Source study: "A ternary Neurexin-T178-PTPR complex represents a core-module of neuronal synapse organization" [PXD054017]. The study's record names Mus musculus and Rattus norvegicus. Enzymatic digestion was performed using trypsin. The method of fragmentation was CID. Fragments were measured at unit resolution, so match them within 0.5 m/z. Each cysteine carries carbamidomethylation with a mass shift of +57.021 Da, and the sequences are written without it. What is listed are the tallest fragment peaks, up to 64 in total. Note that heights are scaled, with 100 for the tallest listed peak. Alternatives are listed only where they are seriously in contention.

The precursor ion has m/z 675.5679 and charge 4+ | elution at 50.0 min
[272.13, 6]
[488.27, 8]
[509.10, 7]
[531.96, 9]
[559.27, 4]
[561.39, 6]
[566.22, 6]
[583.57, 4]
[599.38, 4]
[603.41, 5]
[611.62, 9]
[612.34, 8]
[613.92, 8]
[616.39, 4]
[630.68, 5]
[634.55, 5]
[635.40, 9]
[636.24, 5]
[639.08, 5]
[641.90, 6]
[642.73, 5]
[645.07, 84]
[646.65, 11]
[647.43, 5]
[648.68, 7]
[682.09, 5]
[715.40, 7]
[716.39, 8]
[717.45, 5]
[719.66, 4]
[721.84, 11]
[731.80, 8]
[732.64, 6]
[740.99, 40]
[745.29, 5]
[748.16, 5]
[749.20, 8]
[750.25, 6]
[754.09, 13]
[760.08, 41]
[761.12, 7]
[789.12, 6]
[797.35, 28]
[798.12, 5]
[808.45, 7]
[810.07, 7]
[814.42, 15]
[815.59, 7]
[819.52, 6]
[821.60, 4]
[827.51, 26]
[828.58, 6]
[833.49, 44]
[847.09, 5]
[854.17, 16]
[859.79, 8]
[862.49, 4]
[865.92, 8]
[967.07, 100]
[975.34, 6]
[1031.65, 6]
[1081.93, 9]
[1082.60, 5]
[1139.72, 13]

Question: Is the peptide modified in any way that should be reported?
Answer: No, nothing to report.

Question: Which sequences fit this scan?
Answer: NSGYDTEPEIIEETNVDRVHEPR, firm, 99%

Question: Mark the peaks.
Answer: y2 +PR 272.13; y12(2+) 740.99; y13(2+) +I 797.35; y13(3+) 531.96; y14(2+) +I 854.17; y16(2+) +PE 967.07; y16(3+) 645.07; y17(2+) +E 1031.65; y18(3+) +T 721.84; y19(2+) +D 1139.72; y19(3+) 760.08; y20(3+) +Y 814.42; y21(3+) +G 833.49; y21-18(3+) 827.51; b9-18 975.34; y18(2+) or b19(2+) 1081.93